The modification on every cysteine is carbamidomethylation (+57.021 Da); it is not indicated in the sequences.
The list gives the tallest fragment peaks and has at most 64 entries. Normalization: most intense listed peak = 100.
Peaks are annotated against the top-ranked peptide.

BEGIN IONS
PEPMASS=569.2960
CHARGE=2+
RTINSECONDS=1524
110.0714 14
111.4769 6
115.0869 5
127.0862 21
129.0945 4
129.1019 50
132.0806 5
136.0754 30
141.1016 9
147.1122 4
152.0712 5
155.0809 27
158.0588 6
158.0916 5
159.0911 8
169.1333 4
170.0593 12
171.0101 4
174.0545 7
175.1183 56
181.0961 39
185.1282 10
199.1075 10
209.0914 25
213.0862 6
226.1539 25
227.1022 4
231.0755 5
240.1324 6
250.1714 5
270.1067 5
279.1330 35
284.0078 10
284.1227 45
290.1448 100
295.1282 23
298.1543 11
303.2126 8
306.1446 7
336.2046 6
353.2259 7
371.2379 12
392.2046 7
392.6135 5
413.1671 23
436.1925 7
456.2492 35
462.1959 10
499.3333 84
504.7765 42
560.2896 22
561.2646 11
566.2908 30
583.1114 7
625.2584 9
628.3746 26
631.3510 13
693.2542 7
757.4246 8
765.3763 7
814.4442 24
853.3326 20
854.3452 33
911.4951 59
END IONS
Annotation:
m/z 147.1122: y1
m/z 303.2126: y2
m/z 499.3333: y4
m/z 628.3746: y5
m/z 757.4246: y6
m/z 814.4442: y7
m/z 911.4951: y8
m/z 456.2492: y8^2+
m/z 504.7765: y9^2+
m/z 227.1022: b2
m/z 129.1019: y1-H2O
m/z 209.0914: b2-H2O
m/z 306.1446: b3-H2O
m/z 199.1075: a2
m/z 560.2896: precursor-H2O^2+
m/z 284.1227: internal PGE
m/z 353.2259: internal PVR
m/z 413.1671: internal PGEE
Sequence: EPPGEEPVRK 0.99
Modified residues: none | Chemical formula: C49H80N14O17 | Precursor error: -4.5 ppm | Source protein: Spindlin interactor and repressor of chromatin-binding protein (SPINDOC, Q9BUA3) | Location: 221-230 | Organism: Homo sapiens

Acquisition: The sample was sourced from Homo sapiens. Proteolytic enzyme: trypsin. The technique used to fragment the peptides was HCD.